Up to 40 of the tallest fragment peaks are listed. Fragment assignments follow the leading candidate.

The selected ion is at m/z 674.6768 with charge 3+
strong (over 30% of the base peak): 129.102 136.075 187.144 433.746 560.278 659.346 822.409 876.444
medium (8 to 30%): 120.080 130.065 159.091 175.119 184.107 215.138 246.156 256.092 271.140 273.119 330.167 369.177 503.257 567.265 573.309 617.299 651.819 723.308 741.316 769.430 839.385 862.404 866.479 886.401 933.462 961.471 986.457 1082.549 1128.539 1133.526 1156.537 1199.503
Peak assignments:
175.119  y(1)
573.309  y(6)
769.430  y(8)
866.479  y(9)
433.746  y(9)(2+)
1082.549  y(11)
876.444  y(17)(2+)
933.462  y(18)(2+)
271.140  b(2)
1156.537  b(10)
129.102  a(1)
1128.539  a(10)
120.080  imm. F
Proposed peptide: [Carbamidomethyl]-VNPFRPGDSEPPVAAGAQR - 0.35

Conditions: The specimen is from Mus musculus. Sample conditions: material: keratinocytes; genotype: Cre-inducible TurboID-MAP3K1 transgenic. The protease used was trypsin. How were the spectra acquired? On Orbitrap Eclipse, using HCD.